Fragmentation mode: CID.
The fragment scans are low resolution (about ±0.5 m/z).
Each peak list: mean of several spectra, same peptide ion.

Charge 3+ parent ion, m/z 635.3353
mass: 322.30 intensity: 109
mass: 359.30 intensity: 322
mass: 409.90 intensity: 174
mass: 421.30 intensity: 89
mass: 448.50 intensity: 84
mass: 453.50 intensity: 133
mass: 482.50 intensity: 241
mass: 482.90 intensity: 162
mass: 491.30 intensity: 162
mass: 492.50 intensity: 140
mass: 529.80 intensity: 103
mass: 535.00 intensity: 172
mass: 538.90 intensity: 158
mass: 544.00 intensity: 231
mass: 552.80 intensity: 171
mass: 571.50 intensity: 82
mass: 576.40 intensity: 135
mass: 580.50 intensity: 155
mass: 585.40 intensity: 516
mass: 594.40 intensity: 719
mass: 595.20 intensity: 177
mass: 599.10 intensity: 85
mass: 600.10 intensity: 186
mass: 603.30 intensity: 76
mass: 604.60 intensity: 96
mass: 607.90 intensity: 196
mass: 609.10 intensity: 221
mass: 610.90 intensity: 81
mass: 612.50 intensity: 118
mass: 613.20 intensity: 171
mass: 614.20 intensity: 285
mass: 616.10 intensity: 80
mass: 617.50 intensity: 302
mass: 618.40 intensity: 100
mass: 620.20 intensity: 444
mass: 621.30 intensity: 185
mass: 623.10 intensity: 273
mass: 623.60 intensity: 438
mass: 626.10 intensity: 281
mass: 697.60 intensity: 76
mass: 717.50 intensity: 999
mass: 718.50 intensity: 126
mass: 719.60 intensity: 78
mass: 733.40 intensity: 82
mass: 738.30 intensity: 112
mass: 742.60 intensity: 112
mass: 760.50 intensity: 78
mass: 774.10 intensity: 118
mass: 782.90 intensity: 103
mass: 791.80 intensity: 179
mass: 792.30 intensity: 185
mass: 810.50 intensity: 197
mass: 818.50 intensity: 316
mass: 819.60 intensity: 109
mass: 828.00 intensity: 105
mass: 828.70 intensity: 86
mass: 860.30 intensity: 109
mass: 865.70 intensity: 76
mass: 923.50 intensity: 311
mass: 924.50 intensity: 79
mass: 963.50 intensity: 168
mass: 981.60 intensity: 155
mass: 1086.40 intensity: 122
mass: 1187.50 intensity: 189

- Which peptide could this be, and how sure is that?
  1) TEDHLTLLYTPQAVFR (99%)

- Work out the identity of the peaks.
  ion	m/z
y2	322.30
y3	421.30
y5	620.20
y6	717.50
y6 2+	359.30
y7	818.50
y7 2+	409.90
y8	981.60
y8 2+	491.30
y10 2+	604.60
b7	810.50
b8	923.50
b9	1086.40
b9 2+	544.00
b10	1187.50
b10 2+	594.40
b13 2+	742.60
b14 2+	791.80
b15 2+	865.70
y5-NH3	603.30
b8-H2O 2+	453.50
b9-H2O 2+	535.00
b10-H2O 2+	585.40
y5 M+1	621.30
y6 M+1	718.50
y7 M+1	819.60
b8 M+1	924.50